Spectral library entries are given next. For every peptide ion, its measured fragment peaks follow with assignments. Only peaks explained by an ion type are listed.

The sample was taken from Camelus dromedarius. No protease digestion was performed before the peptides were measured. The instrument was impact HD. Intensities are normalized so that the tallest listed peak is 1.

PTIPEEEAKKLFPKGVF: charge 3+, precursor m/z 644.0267
294.180 : 0.08 = b_3-18
312.190 : 0.06 = b_3
468.291 : 0.04 = y_8^2+
485.187 : 0.02 = internal PEEE
538.288 : 0.01 = b_5
540.299 : 0.05 = y_14^3+
547.320 : 0.17 = y_5
556.225 : 0.03 = internal PEEEA
562.301 : 0.05 = b_10^2+
567.856 : 0.04 = y_10^2+
577.995 : 0.05 = y_15^3+
618.845 : 0.03 = b_11^2+
638.025 : 0.06 = precursor-18^3+
684.320 : 0.02 = internal PEEEAK
692.374 : 0.04 = b_12^2+
694.396 : 0.05 = y_6
696.898 : 0.05 = y_12^2+
761.424 : 0.03 = y_13^2+
800.939 : 0.03 = y_14-18^2+
804.956 : 0.02 = b_14^2+
807.475 : 0.03 = y_7
809.945 : 1.00 = y_14^2+
866.489 : 0.20 = y_15^2+
867.410 : 0.01 = b_8
917.011 : 0.12 = y_16^2+
935.575 : 0.02 = y_8
1063.669 : 0.02 = y_9
1263.756 : 0.03 = y_11
Confidence: 0.99